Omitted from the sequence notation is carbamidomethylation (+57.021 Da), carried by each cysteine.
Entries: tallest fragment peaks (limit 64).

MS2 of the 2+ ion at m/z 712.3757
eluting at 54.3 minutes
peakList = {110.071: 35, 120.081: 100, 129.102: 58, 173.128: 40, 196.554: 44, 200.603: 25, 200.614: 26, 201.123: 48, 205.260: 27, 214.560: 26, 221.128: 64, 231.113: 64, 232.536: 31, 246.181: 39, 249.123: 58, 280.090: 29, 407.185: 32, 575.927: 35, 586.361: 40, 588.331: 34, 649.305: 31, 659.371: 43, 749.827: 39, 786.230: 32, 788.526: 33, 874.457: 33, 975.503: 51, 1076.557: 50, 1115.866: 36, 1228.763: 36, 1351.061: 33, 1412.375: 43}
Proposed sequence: FTVTTSQANVEVK
Chance of being right: 0.99
Mods: none
Mass error: +1.0 ppm
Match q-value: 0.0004
Precursor neutral mass: 1422.737 Da
Stretches of unproven order: F1-T2, S6-Q7, N9-E11, V12-K13
Ions assigned:
- imm. F, 120.081
- y1-H2O, 129.102
- int. TV-CO, 173.128
- int. TV, 201.123
- a2, 221.128
- b2-H2O, 231.113
- y2, 246.181
- b2, 249.123
- y5, 588.331
- y6, 659.371
- y8, 874.457
- y9, 975.503
- y10, 1076.557

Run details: This sample is of Sparus aurata origin. Conditions of this sample: material: liver; trial: overcrowding; time: 54 days. Enzyme used for proteolysis: trypsin. Acquired on Q Exactive.